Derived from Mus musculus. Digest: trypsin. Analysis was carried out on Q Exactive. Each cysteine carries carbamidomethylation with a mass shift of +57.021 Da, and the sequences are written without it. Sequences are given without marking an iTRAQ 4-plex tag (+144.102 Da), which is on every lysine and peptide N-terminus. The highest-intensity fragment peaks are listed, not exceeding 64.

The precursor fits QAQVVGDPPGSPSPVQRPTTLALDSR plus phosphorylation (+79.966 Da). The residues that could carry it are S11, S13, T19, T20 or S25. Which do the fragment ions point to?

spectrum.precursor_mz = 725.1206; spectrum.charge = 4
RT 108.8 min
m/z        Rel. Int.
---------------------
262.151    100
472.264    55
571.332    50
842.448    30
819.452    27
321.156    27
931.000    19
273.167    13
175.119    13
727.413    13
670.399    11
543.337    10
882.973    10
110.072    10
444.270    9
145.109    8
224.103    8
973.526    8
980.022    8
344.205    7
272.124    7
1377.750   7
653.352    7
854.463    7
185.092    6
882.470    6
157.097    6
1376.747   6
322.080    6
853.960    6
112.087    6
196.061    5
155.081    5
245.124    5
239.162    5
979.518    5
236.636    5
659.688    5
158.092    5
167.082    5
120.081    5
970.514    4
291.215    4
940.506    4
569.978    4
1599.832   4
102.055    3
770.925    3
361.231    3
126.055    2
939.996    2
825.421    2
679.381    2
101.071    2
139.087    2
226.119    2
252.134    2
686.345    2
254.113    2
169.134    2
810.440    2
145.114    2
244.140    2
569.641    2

For y(14)²⁺ at 770.925 and y(15)²⁺ at 819.452, S11 gives a match and placement on S13 gives none. The observation of y(14)²⁺ at 770.925, y(15)²⁺ at 819.452 and y(9) at 973.526 is consistent with S11 and inconsistent with T19. A fit to y(14)²⁺ at 770.925, y(15)²⁺ at 819.452 and y(9) at 973.526 is obtained with S11 and not with T20. The position is S11, as in QAQVVGDPPGS[Phospho]PSPVQRPTTLALDSR.

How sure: secure, 98%
Annotation: y(1) 175.12, y(2) 262.15, y(9) 973.53, y(14)²⁺ 770.93, y(15)²⁺ 819.45, b(1) 273.17, b(2) 344.21, b(3) 472.26, b(4) 571.33, b(5) 670.40, b(7) 842.45, y(1)-NH3 158.09, y(2)-H2O 244.14, y(2)-NH3 245.12, y(15)-H2O²⁺ 810.44, y(16)-H3PO4²⁺ 853.96, y(17)-H3PO4²⁺ 882.47, y(18)-H3PO4²⁺ 931.00, y(19)-H3PO4²⁺ 979.52, b(7)-NH3 825.42, a(3) 444.27, a(4) 543.34, int PG 155.08, int VG 157.10, int PS-H2O 167.08, int PS 185.09, int PPG 252.13, int VGD 272.12, int PGS[Phospho] 322.08, imm Q 101.07, imm R-NH3 112.09, whole tag 145.11, y(16)-H3PO4²⁺ iso1 854.46, y(17)-H3PO4²⁺ iso1 882.97, y(19)-H3PO4²⁺ iso1 980.02